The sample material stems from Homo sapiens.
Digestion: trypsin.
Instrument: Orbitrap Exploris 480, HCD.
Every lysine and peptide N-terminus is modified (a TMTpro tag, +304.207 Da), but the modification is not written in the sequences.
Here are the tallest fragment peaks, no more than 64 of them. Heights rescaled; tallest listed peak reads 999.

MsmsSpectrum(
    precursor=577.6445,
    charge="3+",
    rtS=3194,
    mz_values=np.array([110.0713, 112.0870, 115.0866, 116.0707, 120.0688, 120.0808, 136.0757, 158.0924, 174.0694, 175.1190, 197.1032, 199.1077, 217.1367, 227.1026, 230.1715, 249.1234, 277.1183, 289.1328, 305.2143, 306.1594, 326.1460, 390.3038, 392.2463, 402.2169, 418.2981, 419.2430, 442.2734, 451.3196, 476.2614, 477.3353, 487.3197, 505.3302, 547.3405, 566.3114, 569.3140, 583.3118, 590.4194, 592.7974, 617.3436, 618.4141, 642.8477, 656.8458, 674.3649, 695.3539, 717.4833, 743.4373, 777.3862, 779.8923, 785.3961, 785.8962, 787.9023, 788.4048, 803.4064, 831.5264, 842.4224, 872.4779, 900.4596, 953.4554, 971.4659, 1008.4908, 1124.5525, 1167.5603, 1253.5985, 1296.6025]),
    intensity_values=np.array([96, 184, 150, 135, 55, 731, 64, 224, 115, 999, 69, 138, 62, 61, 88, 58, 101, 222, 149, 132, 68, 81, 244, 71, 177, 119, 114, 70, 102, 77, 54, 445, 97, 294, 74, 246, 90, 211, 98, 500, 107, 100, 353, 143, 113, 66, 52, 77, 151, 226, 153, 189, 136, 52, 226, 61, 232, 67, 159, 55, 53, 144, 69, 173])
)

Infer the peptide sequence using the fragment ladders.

The precursor at m/z 577.6445, charge 3+, has a neutral mass of 1729.912 Da.

Here is the y series, read from the C-terminus and starting from water plus a proton (19.018):
y1 175.1190: +156.1012 = R
y2 306.1594: +131.0404 = M
y3 419.2430: +113.0836 = L/I
y4 566.3114: +147.0684 = F
y5 695.3539: +129.0425 = E
y6 842.4224: +147.0685 = F
y7 971.4659: +129.0435 = E
Remaining mass between the last y ion and MH+: 759.45 = a stretch that the mass alone does not identify

b ions: N-terminus first, starting mass one proton (1.007):
b1 418.2981: +417.2908 = L/I with the terminal +304.21
b2 547.3405: +129.0424 = E

The complement of y 971.4659 lies 213.12 from b 547.3405: tentatively G + R, or N + V, order unknown

Partial sequence: LE[gap 213.12]EFEFLMR. L is written for L/I.

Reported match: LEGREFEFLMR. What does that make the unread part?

GR weighs 213.123, for the gap of 213.12.
Total: 1729.915 Da calculated, 1729.912 Da from the precursor.

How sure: 0.99
Annotated peaks:
m/z 112.0870: immonium R-NH3
m/z 120.0808: immonium F
m/z 158.0924: y1-NH3
m/z 175.1190: y1
m/z 249.1234: internal EF-CO
m/z 277.1183: internal EF
m/z 289.1328: y2-NH3
m/z 305.2143: intact tag
m/z 306.1594: y2
m/z 390.3038: a1
m/z 402.2169: y3-NH3
m/z 418.2981: b1
m/z 419.2430: y3
m/z 547.3405: b2
m/z 566.3114: y4
m/z 583.3118: b7++
m/z 592.7974: y9++
m/z 656.8458: b8++
m/z 695.3539: y5
m/z 743.4373: b4-NH3
m/z 842.4224: y6
m/z 872.4779: b5-NH3
m/z 953.4554: y7-H2O
m/z 971.4659: y7
m/z 1167.5603: y9-NH3
m/z 1296.6025: y10-NH3